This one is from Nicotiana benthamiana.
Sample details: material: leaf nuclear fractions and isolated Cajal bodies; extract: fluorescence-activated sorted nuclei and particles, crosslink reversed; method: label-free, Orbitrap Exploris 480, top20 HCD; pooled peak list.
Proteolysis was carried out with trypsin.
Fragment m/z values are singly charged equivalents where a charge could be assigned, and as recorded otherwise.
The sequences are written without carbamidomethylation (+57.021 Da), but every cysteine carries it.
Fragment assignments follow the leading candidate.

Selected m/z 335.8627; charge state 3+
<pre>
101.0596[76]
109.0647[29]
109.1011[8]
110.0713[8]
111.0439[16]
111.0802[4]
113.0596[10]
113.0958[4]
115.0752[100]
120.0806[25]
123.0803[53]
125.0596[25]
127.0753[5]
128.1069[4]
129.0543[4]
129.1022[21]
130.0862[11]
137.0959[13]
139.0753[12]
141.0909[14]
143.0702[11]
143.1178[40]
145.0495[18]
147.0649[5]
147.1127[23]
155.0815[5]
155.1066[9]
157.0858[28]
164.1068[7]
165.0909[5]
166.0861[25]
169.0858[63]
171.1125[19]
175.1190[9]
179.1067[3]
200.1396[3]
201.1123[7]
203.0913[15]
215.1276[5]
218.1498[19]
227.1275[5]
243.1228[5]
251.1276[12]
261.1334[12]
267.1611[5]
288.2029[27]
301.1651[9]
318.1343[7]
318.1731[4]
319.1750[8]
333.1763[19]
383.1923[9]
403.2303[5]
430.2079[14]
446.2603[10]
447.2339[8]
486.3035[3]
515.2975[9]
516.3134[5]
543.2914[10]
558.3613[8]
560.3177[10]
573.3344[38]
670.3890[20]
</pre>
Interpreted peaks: 120.08 (immonium F) | 147.11 (y1) | 129.10 (y1-18) | 218.15 (y2) | 333.18 (y3) | 430.21 (b4-17) | 130.09 (y1-17) | 446.26 (y4) | 560.32 (b5) | 543.29 (b5-17) | 447.23 (b4) | 200.14 (y2-18)
Peptide candidates:
  KFGNLLDAK - 0.90
Modified residues: none; Chemical formula: C46H76N12O13; Calculated monoisotopic mass: 1004.5655 Da; Intensity explained: 17%; Bond coverage: 5 of 8